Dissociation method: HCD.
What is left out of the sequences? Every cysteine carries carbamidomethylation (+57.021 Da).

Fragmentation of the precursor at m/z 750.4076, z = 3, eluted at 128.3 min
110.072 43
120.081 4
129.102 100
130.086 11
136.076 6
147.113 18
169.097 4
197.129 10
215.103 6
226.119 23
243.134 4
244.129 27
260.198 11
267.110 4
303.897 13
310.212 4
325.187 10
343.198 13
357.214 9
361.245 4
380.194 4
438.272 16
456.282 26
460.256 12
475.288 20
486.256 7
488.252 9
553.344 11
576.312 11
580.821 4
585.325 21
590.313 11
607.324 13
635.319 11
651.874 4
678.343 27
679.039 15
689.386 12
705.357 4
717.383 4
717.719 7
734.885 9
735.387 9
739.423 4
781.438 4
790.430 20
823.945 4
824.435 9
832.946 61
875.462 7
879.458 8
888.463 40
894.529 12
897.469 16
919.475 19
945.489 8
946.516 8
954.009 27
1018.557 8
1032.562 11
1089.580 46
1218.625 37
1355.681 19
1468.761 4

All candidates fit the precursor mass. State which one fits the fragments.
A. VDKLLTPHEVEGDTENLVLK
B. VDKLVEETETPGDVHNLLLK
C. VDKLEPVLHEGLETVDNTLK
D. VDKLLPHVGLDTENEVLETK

C.

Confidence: almost certain, 99%
Fragment ions: 147.113 -> y1, 260.198 -> y2, 361.245 -> y3, 475.288 -> y4, 590.313 -> y5, 689.386 -> y6, 790.430 -> y7, 919.475 -> y8, 1032.562 -> y9, 1089.580 -> y10, 1218.625 -> y11, 1355.681 -> y12, 678.343 -> y12(2+), 1468.761 -> y13, 734.885 -> y13(2+), 832.946 -> y15(2+), 897.469 -> y16(2+), 954.009 -> y17(2+), 679.039 -> y18(3+), 717.383 -> y19(3+), 215.103 -> b2, 343.198 -> b3, 456.282 -> b4, 585.325 -> b5, 781.438 -> b7, 894.529 -> b8, 580.821 -> b10(2+), 129.102 -> y1-18, 130.086 -> y1-17, 823.945 -> y15-18(2+), 824.435 -> y15-17(2+), 888.463 -> y16-18(2+), 945.489 -> y17-17(2+), 325.187 -> b3-18, 438.272 -> b4-18, 879.458 -> b16-17(2+), 197.129 -> PV internal, 243.134 -> LE internal, 244.129 -> DK internal, 267.110 -> HE internal, 310.212 -> PVL internal, 357.214 -> DKL internal, 380.194 -> LHE internal, 486.256 -> DKLE internal, 576.312 -> PVLHE internal, 110.072 -> imm(H), 717.719 -> y19(3+) M+1, 735.387 -> y13(2+) M+1